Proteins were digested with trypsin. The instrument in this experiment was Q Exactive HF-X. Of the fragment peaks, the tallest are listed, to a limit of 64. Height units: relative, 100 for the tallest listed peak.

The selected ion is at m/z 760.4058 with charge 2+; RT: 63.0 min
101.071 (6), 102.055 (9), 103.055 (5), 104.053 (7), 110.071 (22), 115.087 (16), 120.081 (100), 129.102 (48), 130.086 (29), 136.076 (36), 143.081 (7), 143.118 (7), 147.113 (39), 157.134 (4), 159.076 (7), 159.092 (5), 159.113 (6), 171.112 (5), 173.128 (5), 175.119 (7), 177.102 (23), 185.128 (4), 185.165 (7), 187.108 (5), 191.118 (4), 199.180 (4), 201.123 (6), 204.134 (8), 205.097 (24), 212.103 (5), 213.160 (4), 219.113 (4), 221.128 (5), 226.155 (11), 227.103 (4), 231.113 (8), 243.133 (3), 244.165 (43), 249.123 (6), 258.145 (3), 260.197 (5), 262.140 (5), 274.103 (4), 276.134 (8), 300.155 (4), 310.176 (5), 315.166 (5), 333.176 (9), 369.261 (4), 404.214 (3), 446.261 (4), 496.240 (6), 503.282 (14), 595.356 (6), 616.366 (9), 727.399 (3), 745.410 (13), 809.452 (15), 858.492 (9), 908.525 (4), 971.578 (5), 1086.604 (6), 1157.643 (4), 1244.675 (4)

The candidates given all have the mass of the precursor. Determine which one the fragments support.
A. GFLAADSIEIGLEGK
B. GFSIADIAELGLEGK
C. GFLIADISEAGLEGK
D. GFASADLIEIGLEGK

D
How many b and y ions match? 9 for A, 8 for B, 6 for C and 14 for D.

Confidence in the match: near certain
Fragment annotation:
102.055  imm E
120.081  imm F
129.102  y1-H2O
130.086  y1-NH3
143.118  int. IG-CO
147.113  y1
159.076  int. AS
171.112  int. IG
177.102  a2
187.108  y2-NH3
191.118  int. FA-CO
204.134  y2
205.097  b2
219.113  int. FA
243.133  int. IE
274.103  int. SAD
276.134  b3
300.155  int. ADL
315.166  y3-H2O
333.176  y3
446.261  y4
503.282  y5
616.366  y6
727.399  y7-H2O
745.410  y7
858.492  y8
971.578  y9
1086.604  y10
1157.643  y11
1244.675  y12